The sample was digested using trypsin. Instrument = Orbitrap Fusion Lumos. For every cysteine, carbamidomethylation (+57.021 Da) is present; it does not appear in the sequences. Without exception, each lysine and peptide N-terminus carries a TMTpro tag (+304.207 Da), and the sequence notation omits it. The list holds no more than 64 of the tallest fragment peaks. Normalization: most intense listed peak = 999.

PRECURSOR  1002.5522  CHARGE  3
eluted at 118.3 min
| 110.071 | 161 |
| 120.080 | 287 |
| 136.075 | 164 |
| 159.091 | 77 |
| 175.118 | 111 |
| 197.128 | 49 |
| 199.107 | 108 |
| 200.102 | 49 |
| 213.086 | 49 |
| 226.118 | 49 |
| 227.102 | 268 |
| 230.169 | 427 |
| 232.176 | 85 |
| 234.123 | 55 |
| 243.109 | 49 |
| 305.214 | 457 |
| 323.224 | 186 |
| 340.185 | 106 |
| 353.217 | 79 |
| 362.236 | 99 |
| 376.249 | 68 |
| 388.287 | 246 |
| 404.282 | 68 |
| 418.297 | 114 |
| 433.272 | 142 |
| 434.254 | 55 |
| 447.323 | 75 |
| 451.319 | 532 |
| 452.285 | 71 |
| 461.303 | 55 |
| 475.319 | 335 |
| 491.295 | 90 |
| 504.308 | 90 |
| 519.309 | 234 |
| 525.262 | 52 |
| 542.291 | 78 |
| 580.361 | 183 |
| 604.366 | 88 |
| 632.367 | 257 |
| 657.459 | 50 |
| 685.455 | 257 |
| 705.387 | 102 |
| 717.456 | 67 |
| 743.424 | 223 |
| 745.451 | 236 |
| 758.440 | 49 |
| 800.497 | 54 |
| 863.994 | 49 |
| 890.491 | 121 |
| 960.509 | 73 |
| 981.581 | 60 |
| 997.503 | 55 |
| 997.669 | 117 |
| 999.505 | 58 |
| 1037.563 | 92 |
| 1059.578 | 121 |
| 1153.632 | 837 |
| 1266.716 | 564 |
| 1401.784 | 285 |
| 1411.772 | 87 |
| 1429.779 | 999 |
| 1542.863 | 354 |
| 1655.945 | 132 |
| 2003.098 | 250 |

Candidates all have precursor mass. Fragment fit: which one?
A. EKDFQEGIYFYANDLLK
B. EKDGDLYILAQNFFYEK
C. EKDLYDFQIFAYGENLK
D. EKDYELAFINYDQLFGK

Option B. b and y ions matched in the spectrum: 4 for A, 14 for B, 4 for C and 5 for D.

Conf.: 0.99
Assigned peaks: immonium F at 120.080, immonium Y at 136.075, internal AQ at 200.102, internal QN at 243.109, whole tag at 305.214, b1 at 434.254, y1 at 451.319, b3++ at 491.295, y2 at 580.361, y3 at 743.424, b10++ at 863.994, y4 at 890.491, b3 at 981.581, y5 at 1037.563, b5 at 1153.632, b6 at 1266.716, a7 at 1401.784, b7-H2O at 1411.772, b7 at 1429.779, b8 at 1542.863, b9 at 1655.945